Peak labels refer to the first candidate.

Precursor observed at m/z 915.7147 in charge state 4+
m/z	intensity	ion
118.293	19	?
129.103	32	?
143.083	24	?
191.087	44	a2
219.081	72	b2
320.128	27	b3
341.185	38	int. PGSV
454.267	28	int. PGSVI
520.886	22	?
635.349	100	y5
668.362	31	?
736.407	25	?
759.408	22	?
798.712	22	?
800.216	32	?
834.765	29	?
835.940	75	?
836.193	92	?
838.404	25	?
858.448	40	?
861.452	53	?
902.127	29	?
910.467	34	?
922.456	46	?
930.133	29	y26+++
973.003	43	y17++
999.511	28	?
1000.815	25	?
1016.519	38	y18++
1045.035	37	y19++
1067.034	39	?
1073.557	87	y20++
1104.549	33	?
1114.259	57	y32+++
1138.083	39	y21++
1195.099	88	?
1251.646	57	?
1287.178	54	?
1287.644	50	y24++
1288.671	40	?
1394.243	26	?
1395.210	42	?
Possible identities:
  SMTPGSVIVDVAIDQ[+0.9840]GGSIATIDRVTTHSDPVYTR | 40%
  SMTPGSVIVDVAIDQGGSIATIDRVTTHSDPVYTR via the M+1 peak | 30%

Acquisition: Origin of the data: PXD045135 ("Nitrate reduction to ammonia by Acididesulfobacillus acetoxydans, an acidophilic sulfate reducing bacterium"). Taxonomy: Acididesulfobacillus acetoxydans. Recorded for this sample: strain: DSM 29876; material: cells; medium: anoxic basal medium with glycerol and yeast extract; time: mid-exponential phase; treatment: nitrate as electron acceptor (20 mM nitrate). Proteins were subjected to digestion with trypsin. Measured on Orbitrap Exploris 480 (HCD).